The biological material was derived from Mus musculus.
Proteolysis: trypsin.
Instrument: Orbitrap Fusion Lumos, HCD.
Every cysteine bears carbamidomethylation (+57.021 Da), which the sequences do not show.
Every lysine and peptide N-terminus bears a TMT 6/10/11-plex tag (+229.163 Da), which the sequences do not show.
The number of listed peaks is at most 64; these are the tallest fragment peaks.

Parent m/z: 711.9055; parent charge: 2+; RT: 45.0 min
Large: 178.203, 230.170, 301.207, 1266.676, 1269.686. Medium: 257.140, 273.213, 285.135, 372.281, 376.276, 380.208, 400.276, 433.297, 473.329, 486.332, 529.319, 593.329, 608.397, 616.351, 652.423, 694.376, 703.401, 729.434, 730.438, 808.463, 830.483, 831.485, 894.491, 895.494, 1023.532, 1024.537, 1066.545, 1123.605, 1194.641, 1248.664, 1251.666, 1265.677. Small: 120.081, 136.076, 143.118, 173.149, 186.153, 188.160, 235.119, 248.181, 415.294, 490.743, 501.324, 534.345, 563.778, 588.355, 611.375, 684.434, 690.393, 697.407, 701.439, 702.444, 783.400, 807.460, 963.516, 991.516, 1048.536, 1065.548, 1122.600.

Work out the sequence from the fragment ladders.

The 2+ precursor at m/z 711.9055 corresponds to a neutral mass of 1421.796 Da.

The y series goes from the C-terminus, and its starting value is water plus a proton (19.018):
y1 376.276: +357.258 = K(+229.16)
y2 433.297: +57.021 = G
y3 593.329: +160.032 = C(+57.02)
y4 694.376: +101.047 = T
y5 807.460: +113.084 = L/I
y6 894.491: +87.031 = S
y7 1023.532: +129.041 = E
y8 1122.600: +99.068 = V
Interval from the last y ion to the full peptide (MH+): 300.20 = A with the terminal +229.16

b ladder, read from the N-terminal end, beginning with a proton (1.007):
b1 301.207: +300.200 = A with the terminal +229.16
b2 400.276: +99.069 = V
b3 529.319: +129.043 = E
b4 616.351: +87.032 = S
b5 729.434: +113.083 = L/I
b6 830.483: +101.049 = T
Final b -> MH+ less water: 574.31 = a gap (residues unknown)

AVESLTCGK matches; calculated mass 1421.795 Da. These steps cannot tell L from I.

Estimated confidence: very high, 99%
Marked peaks:
m/z 376.28: y1+
m/z 433.30: y2+
m/z 593.33: y3+
m/z 694.38: y4+
m/z 807.46: y5+
m/z 894.49: y6+
m/z 1023.53: y7+
m/z 1122.60: y8+
m/z 301.21: b1+
m/z 400.28: b2+
m/z 529.32: b3+
m/z 616.35: b4+
m/z 729.43: b5+
m/z 830.48: b6+
m/z 273.21: a1+
m/z 372.28: a2+
m/z 501.32: a3+
m/z 588.36: a4+
m/z 701.44: a5+
m/z 230.17: cleaved tag